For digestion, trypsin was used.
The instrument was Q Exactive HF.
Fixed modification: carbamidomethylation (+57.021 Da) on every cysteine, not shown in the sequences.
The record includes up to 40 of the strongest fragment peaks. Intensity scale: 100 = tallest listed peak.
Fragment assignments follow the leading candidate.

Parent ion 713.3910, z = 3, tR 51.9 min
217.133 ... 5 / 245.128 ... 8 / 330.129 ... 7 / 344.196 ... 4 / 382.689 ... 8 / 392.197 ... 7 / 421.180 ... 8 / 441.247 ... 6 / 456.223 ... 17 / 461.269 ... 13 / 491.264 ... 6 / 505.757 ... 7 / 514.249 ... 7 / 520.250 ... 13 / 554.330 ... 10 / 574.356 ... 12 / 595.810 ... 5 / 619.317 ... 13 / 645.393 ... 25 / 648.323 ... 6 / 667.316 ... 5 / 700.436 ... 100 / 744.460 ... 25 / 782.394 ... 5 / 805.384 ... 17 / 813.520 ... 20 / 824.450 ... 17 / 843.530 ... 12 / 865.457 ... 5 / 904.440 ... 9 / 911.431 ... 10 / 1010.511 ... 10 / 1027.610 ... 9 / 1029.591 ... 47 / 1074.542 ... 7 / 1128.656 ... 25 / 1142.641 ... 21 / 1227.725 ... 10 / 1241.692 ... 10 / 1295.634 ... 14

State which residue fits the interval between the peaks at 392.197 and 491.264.
They sit 99.067 apart, and that matches valine (V) (residue mass 99.068).

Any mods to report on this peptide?
No, none.

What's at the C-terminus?
Lysine (K)

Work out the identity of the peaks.
y5 461.27
y6 574.36
y7 645.39
y8 744.46
y9 843.53
y11 1029.59
y12 1128.66
y13 1227.73
y17 2+ 824.45
b2 245.13
b3 392.20
b4 491.26
b7 782.39
b8 911.43
b8 2+ 456.22
b9 1010.51
b9 2+ 505.76
b12 1295.63
b12 2+ 648.32
a2 217.13
int. PFV 344.20
int. PGHE 421.18
int. PFVP 441.25
int. PGHEV 520.25
int. PGHEVV 619.32

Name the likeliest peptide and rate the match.
FPFVPGHEVVGEVVAIGASVK
Estimated confidence: almost certain, 99%

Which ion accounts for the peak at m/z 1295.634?
The annotation at m/z 1295.634 is b12, which stands for the first 12 residues (FPFVPGHEVVGE), charge 1+.

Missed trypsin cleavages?
No, none.

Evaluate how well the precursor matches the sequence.
-2.8 ppm, based on a calculated m/z of 713.3930.

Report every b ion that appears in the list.
b2, b3, b4, b7, b8, b9 and b12.